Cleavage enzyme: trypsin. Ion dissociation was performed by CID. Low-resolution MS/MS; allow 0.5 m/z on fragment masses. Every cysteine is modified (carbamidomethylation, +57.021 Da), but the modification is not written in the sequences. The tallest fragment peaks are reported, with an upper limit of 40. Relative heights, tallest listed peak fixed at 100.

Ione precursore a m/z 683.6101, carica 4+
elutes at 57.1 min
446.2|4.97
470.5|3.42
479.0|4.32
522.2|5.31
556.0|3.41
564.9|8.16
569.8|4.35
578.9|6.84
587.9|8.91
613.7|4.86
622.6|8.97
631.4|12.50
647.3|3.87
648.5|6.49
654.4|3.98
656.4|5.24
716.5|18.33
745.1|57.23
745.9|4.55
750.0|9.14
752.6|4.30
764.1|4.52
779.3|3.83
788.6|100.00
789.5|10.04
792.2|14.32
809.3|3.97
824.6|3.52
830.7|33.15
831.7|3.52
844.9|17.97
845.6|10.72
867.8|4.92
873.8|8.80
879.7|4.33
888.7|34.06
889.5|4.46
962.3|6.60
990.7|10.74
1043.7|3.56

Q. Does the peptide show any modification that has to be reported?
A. No, nothing to report.

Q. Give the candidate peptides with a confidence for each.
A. IEKNPGLGFSISGGISGQGNPFKPSDK (99%)

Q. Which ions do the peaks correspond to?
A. 446.2 y4 | 587.9 y11 2+ | 622.6 b12 2+ | 631.4 y12 2+ | 716.5 y14 2+ | 745.1 y15 2+ | 750.0 y23 3+ | 752.6 b7 | 788.6 y16 2+ | 830.7 y25 3+ | 844.9 y17 2+ | 873.8 y26 3+ | 888.7 y18 2+ | 990.7 y20 2+ | 1043.7 b10